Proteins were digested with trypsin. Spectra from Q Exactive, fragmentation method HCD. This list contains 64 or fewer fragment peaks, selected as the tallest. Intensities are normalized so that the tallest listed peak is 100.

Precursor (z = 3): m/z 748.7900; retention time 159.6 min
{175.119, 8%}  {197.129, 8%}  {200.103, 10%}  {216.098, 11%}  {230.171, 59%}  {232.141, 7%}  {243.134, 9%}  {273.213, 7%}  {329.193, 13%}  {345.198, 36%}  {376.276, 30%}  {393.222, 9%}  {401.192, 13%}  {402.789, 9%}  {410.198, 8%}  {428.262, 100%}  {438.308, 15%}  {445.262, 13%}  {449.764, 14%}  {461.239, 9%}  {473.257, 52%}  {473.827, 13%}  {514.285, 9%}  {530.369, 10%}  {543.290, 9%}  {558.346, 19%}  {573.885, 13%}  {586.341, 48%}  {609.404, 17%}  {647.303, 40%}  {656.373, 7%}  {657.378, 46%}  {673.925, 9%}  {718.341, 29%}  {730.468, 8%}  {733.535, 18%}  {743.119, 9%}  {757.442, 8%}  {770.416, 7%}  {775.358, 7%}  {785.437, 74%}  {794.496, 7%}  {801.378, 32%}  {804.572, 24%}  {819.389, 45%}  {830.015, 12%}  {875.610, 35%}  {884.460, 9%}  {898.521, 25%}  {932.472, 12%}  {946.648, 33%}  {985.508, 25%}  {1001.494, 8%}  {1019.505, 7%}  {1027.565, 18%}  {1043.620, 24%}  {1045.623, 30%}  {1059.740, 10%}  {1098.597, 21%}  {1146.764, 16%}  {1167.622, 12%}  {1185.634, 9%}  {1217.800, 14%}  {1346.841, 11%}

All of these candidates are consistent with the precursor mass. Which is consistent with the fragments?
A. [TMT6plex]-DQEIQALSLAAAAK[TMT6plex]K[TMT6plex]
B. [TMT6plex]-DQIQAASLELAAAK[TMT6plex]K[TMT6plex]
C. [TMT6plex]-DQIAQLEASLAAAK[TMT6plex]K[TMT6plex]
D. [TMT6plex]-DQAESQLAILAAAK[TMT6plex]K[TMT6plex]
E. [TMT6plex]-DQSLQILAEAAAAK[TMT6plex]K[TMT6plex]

Answer C: [TMT6plex]-DQIAQLEASLAAAK[TMT6plex]K[TMT6plex].

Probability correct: 99%
Peak assignments: y1 (376.276), y2 (733.535), y3 (804.572), y3 2+ (402.789), y4 (875.610), y4 2+ (438.308), y5 (946.648), y5 2+ (473.827), y6 (1059.740), y6 2+ (530.369), y7 (1146.764), y7 2+ (573.885), y8 (1217.800), y8 2+ (609.404), y9 (1346.841), y9 2+ (673.925), y10 2+ (730.468), y11 2+ (794.496), y12 2+ (830.015), b1 (345.198), b2 (473.257), b3 (586.341), b4 (657.378), b5 (785.437), b6 (898.521), b7 (1027.565), b8 (1098.597), b9 (1185.634), b9-H2O (1167.622), a2 (445.262), a3 (558.346), a5 (757.442), precursor-NH3 3+ (743.119), int. AQ (200.103), int. LE (243.134), cleaved tag (230.171)
Likely co-fragmented peptide: [TMT6plex]-AC[Carbamidomethyl]ADATLSQITNNIDPVGR, charge 3, m/z 749.05; its peaks: y1 (175.119), y2 (232.141), y4 (428.262), b2 (461.239), y5 (543.290), b4 (647.303), y6 (656.373), b5 (718.341), y7 (770.416), b6 (819.389), y8 (884.460), b7 (932.472), y9 (985.508), b8 (1019.505)